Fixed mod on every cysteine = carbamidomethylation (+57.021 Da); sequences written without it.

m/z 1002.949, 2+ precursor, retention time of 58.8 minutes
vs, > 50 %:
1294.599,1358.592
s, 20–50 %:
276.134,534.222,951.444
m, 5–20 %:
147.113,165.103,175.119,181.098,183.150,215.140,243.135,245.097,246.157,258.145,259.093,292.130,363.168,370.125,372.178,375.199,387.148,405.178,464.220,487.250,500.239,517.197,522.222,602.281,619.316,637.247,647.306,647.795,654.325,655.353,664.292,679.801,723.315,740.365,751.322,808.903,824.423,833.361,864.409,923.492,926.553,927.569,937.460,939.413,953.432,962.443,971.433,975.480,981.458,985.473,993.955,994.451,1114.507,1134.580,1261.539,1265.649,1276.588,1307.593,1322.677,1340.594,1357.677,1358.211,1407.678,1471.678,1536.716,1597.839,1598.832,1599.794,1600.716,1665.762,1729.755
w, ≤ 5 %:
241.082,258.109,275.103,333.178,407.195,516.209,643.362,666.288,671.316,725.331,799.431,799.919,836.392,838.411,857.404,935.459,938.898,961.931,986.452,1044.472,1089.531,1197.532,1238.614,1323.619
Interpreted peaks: 175.12 is y1 +R, 246.16 is y2 +A, 375.20 is y3 +E, 664.29 is y6 +SSD, 751.32 is y7 +S, 864.41 is y8 +L, 951.44 is y9 +S, 1114.51 is y10 +Y, 1261.54 is y11 +M(+15.99), 1358.59 is y12 +P, 679.80 is y12++, 1471.68 is y13 +L, 1600.72 is y14 +E, 1729.76 is y15 +E, 276.13 is b2 +FQ, 405.18 is b3 +E, 534.22 is b4 +E, 647.31 is b5 +L, 1294.60 is y12-CH4SO, 1340.59 is y12-H2O, 1407.68 is y13-CH4SO, 1536.72 is y14-CH4SO, 1665.76 is y15-CH4SO, 516.21 is b4-H2O, 517.20 is b4-NH3, 372.18 is int. EEL, 500.24 is int. QEEL
Possible sequences:
1. FQEELPM(+15.99)YSLSSSDEAR (0.99)
Mods: oxidation on M7
Formula: C85H129N21O33S
Calculated monoisotopic mass: 2003.8782 Da
Bond coverage: 13 of 16
Protein match: Ubiquitin-conjugating enzyme E2 variant 3 (UEVLD, Q8IX04)
Position in protein: 135-151
Organism: Homo sapiens
Precursor neutral mass: 2003.883 Da
Residues the ladder does not order: F1-Q2, S12-D14

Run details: The sample was taken from Homo sapiens. Sample details: strain: HEK293T; material: cells; genotype: overexpression of Flag-tagged human RIPK1; treatment: anti-Flag pull-down of Flag-RIPK1; extract: anti-Flag immunoprecipitate, in-gel tryptic digest. Digestion protease: trypsin. Instrument and fragmentation method: Orbitrap Fusion, HCD.